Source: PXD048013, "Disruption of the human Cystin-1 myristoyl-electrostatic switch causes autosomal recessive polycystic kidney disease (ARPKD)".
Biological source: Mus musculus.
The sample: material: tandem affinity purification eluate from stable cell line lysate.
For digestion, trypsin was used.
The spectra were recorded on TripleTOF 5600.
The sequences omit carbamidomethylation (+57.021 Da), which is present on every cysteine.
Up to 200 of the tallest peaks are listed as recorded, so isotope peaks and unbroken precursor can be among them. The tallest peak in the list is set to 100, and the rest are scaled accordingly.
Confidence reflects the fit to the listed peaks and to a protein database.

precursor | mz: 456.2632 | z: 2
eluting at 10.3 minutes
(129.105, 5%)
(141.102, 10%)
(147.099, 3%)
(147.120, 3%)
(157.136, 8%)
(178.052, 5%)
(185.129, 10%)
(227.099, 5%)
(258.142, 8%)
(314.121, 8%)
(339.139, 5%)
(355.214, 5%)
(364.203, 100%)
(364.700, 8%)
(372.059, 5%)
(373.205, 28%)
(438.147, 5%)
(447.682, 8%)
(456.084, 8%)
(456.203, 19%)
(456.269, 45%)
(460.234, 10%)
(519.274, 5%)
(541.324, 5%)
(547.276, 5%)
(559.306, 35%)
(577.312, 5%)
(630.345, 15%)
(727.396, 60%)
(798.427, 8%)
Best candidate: LAPAVSPEK [99%]
Modifications: none
Precursor error: -0.6 ppm
Backbone bonds with an ion: 6 of 8
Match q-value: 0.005
From protein: Cystin-1 (Cys1, Q8R4T1)
Species: Mus musculus
Neutral mass: 910.512 Da
Peak annotations: 157.136 a2, 185.129 b2, 258.142 y2-H2O, 364.203 y7^2, 373.205 y3, 460.234 y4, 559.306 y5, 630.345 y6, 727.396 y7, 798.427 y8